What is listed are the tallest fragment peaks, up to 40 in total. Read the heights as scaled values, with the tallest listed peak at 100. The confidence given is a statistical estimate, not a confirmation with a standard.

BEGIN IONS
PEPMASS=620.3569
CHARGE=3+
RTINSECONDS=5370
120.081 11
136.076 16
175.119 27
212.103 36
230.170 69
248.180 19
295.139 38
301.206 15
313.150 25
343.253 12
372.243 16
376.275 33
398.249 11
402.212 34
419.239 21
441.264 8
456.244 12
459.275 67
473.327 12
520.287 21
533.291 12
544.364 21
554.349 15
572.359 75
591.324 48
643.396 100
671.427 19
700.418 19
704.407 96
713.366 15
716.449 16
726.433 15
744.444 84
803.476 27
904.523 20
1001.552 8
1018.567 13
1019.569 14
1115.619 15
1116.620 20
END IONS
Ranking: {"(tmt)-AASIATPNTVIATPFR": "almost certain"}
Molecular formula: C81[13C]4H140N21[15N]O24 | Precursor mass error: -1.4 ppm | Protein: Cell division cycle 5, isoform A (Cdc5, Q9W0R0) | Protein positions: 392-407 | Species: Drosophila melanogaster | Measured neutral mass: 1858.049 Da | Order not fixed by the main ion series: P14-F15
Labelled peaks:
120.081 → Imm-F
175.119 → y1
212.103 → internal PN
230.170 → tag ion
295.139 → internal TPN-H2O
301.206 → b1
313.150 → internal TPN
372.243 → b2
402.212 → y3-NH3
419.239 → y3
441.264 → b3-H2O
459.275 → b3
520.287 → y4
544.364 → a4
554.349 → b4-H2O
572.359 → b4
591.324 → y5
643.396 → b5
704.407 → y6
716.449 → a6
726.433 → b6-H2O
744.444 → b6
803.476 → y7
904.523 → y8
1018.567 → y9
1019.569 → y9 13C
1115.619 → y10
1116.620 → y10 13C

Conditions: The sample originates from Drosophila melanogaster. The sample: run type: fraction series; strain: w1118; material: thorax (skeletal muscle), male; mixed conditions: age 1 week and 8 weeks; fraction: 1. Digestion: trypsin. Recorded with HCD fragmentation (instrument: Orbitrap Fusion).